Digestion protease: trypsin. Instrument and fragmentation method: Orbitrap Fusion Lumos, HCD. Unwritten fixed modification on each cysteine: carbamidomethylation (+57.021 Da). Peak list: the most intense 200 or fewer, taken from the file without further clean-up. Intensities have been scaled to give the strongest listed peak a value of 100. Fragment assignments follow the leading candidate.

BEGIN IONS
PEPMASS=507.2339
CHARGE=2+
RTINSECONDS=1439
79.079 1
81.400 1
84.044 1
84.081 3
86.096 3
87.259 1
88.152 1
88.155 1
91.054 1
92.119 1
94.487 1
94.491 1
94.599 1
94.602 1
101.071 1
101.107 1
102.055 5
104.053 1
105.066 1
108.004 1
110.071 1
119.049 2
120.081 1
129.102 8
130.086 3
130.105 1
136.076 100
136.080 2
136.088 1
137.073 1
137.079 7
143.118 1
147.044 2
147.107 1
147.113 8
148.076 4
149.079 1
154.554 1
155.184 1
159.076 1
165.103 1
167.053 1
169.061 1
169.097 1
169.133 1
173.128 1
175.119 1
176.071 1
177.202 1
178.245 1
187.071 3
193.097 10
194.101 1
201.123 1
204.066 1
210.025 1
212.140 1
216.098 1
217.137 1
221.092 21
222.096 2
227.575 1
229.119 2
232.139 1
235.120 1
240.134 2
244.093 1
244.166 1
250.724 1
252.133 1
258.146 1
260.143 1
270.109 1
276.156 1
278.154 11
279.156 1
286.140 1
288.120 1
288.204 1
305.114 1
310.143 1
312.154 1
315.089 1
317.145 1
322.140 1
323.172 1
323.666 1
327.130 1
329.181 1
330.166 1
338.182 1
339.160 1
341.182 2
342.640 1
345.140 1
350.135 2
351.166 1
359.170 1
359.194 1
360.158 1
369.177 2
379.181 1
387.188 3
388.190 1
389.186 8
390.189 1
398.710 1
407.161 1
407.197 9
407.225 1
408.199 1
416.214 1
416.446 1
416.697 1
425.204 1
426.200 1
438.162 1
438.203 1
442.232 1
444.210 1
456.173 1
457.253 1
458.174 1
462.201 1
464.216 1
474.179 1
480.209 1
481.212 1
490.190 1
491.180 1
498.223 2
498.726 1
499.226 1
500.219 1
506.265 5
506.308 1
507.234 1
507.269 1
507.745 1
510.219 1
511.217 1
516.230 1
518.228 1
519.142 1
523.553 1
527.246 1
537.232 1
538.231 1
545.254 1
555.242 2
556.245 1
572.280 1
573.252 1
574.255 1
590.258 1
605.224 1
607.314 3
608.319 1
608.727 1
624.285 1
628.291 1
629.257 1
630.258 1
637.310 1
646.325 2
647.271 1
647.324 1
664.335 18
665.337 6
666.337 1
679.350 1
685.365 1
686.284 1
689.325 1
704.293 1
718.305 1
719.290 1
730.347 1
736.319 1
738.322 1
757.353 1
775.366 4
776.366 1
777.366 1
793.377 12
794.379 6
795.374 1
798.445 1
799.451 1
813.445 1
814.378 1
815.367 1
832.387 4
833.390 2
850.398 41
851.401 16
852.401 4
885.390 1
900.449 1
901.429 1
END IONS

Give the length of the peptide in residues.
9 residues.

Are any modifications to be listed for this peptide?
Negative.

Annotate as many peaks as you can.
147.113 → y1
278.154 → y2
407.197 → y3
607.314 → y5
664.335 → y6
793.377 → y7
850.398 → y8
221.092 → b2
350.135 → b3
407.161 → b4
736.319 → b7
129.102 → y1-H2O
130.086 → y1-NH3
260.143 → y2-H2O
389.186 → y3-H2O
646.325 → y6-H2O
323.666 → y6-H2O++
775.366 → y7-H2O
832.387 → y8-H2O
416.697 → y8-H2O++
490.190 → b5-H2O
718.305 → b7-H2O
193.097 → a2
322.140 → a3
507.234 → precursor++
159.076 → internal-GT
169.061 → internal-GE-H2O
173.128 → internal-TV-CO
187.071 → internal-GE
201.123 → internal-TV
229.119 → internal-VE
240.134 → internal-GTV-H2O
244.093 → internal-GEG
258.146 → internal-GTV
270.109 → internal-EGT-H2O
288.120 → internal-EGT
312.154 → internal-TVE-H2O
330.166 → internal-TVE
345.140 → internal-GEGT
360.158 → internal-VEM
387.188 → internal-EGTV
84.044 → immonium E-H2O
84.081 → immonium K-NH3
101.107 → immonium K
102.055 → immonium E
104.053 → immonium M
136.076 → immonium Y
130.105 → y1-H2O M+1
194.101 → a2 M+1
222.096 → b2 M+1
279.156 → y2 M+1
388.190 → internal-EGTV M+1
390.189 → y3-H2O M+1
408.199 → y3 M+1
608.319 → y5 M+1
647.324 → y6-H2O M+1
665.337 → y6 M+1
666.337 → y6 M+2
776.366 → y7-H2O M+1
777.366 → y7-H2O M+2
794.379 → y7 M+1
833.390 → y8-H2O M+1
851.401 → y8 M+1
852.401 → y8 M+2

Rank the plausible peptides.
YGEGTVEMK
Probability correct: 0.99
Other contenders: none in contention

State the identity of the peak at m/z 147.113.
m/z 147.113 is assigned as y1, that is, the last residue (K), charge 1+.